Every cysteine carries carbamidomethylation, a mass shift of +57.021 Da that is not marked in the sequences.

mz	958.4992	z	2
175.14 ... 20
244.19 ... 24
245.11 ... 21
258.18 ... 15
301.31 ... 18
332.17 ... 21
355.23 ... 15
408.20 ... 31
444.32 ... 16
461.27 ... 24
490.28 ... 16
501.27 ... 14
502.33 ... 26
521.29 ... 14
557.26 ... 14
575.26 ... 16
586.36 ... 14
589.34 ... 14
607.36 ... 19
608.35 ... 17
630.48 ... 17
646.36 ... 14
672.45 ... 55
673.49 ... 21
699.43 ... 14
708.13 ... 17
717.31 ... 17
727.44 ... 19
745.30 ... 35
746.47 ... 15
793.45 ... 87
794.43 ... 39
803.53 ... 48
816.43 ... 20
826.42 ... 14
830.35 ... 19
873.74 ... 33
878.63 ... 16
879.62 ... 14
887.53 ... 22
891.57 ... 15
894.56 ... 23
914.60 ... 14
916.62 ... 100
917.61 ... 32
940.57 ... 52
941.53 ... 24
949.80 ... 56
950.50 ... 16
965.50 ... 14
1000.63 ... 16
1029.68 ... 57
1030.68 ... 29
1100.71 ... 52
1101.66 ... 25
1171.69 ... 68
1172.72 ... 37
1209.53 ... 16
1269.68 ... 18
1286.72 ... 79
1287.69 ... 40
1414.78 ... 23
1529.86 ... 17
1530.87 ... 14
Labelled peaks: 175.14 = y1, 258.18 = b3, 444.32 = b9++, 502.33 = y4 or b5, 586.36 = y11++, 630.48 = b6, 672.45 = y6, 673.49 = y6 13C, 708.13 = y13++ or b14++, 717.31 = a7, 727.44 = b7-H2O, 745.30 = b7, 746.47 = b7 13C, 803.53 = y7, 816.43 = b8, 873.74 = y16++, 887.53 = b9, 916.62 = y8, 917.61 = y8 13C, 949.80 = precursor-H2O++, 1000.63 = b10, 1029.68 = y9, 1030.68 = y9 13C, 1100.71 = y10, 1101.66 = y10 13C, 1171.69 = y11, 1172.72 = y11 13C, 1269.68 = y12-NH3, 1286.72 = y12, 1287.69 = y12 13C, 1414.78 = b14 or y13, 1529.86 = y14, 1530.87 = y14 13C
Possible identities:
* AVSEDKDAAILMGINVNR 99%
Elemental formula: C80H138N24O28S
Calculated monoisotopic mass: 1914.9833 Da
Explained intensity: 62%
Residues the ladder does not order: A1-V2, D5-K6, G13-N17

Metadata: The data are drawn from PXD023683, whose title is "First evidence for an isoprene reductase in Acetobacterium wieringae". Conditions of this sample: organism: enrichment culture (Acetobacterium wieringae and Comamonas sp.); material: cells; medium: H2/bicarbonate minimal medium; treatment: isoprene; time: 10 days. Enzyme used for proteolysis: trypsin. The measurements used Orbitrap Fusion Lumos as the mass spectrometer and HCD for fragmentation. Fragment tolerance: 0.5 m/z.